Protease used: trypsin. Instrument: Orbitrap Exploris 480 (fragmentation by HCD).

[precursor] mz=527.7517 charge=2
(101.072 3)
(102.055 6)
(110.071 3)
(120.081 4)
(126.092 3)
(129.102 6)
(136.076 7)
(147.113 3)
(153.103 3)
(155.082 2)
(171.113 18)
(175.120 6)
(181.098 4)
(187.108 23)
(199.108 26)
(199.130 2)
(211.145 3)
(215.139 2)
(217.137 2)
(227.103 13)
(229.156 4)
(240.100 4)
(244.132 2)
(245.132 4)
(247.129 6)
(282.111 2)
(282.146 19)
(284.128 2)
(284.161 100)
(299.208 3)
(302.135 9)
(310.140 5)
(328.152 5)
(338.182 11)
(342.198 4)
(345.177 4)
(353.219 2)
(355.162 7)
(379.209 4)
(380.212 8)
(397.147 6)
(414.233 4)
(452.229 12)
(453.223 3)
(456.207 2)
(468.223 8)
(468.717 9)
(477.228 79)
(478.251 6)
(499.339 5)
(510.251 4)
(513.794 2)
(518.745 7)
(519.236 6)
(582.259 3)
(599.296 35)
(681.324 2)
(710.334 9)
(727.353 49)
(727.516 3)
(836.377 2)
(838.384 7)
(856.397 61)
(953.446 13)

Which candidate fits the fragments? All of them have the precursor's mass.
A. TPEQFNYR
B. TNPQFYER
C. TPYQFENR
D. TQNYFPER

Option A: TPEQFNYR. Totals of matched b and y ions: 11 for A, 3 for B, 5 for C and 3 for D.

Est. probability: 99%
Labelled peaks: 175.12 [y1]; 338.18 [y2]; 452.23 [y3]; 599.30 [y4]; 727.35 [y5]; 856.40 [y6]; 953.45 [y7]; 477.23 [y7++]; 199.11 [b2]; 328.15 [b3]; 456.21 [b4]; 710.33 [y5-NH3]; 838.38 [y6-H2O]; 468.22 [y7-H2O++]; 468.72 [y7-NH3++]; 181.10 [b2-H2O]; 310.14 [b3-H2O]; 171.11 [a2]; 518.75 [precursor-H2O++]; 519.24 [precursor-NH3++]; 227.10 [internal PE]; 355.16 [internal PEQ]; 101.07 [imm(Q)]; 102.06 [imm(E)]; 120.08 [imm(F)]; 136.08 [imm(Y)]